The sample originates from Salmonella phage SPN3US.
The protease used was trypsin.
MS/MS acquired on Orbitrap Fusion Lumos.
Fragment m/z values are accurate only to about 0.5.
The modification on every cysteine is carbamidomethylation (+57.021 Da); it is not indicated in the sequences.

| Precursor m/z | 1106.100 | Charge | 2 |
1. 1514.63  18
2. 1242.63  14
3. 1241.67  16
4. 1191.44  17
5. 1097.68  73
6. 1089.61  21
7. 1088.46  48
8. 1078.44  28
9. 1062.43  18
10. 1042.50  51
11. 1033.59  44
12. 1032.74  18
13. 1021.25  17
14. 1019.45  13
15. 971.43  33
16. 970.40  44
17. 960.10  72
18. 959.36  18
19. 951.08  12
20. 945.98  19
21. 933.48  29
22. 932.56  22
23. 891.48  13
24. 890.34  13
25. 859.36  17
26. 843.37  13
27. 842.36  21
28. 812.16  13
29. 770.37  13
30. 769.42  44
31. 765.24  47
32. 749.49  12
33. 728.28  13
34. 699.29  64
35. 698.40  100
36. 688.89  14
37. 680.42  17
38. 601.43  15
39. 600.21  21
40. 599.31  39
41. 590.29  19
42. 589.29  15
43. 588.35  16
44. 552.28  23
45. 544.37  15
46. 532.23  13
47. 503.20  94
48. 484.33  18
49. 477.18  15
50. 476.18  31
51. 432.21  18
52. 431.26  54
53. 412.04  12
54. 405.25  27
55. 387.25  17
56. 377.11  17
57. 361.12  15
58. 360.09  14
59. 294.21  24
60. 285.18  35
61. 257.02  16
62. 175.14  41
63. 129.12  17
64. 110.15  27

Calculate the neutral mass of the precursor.
It is 2210.185 Da, since (m/z − 1.00728) × 2 gives that value.

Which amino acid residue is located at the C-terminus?
It is lysine (K).

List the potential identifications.
  VLRDDENKPLVYAPGLHFK, 99%

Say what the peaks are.
Imm-H at 110.15, y1-H2O at 129.12, y2 at 294.21, y3 at 431.26, y3 13C at 432.21, b4 at 484.33, y4 at 544.37, b5 at 599.31, b5 13C at 600.21, y6-H2O at 680.42, y6 at 698.40, b6 at 728.28, y7 at 769.42, y7 13C at 770.37, b7 at 842.36, b7 13C at 843.37, y8 at 932.56, b8 at 970.40, b8 13C at 971.43, y11 at 1241.67, y11 13C at 1242.63

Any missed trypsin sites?
1 in total, after R3.

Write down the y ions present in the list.
y2, y3, y4, y6, y7, y8 and y11.

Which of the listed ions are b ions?
b4, b5, b6, b7 and b8.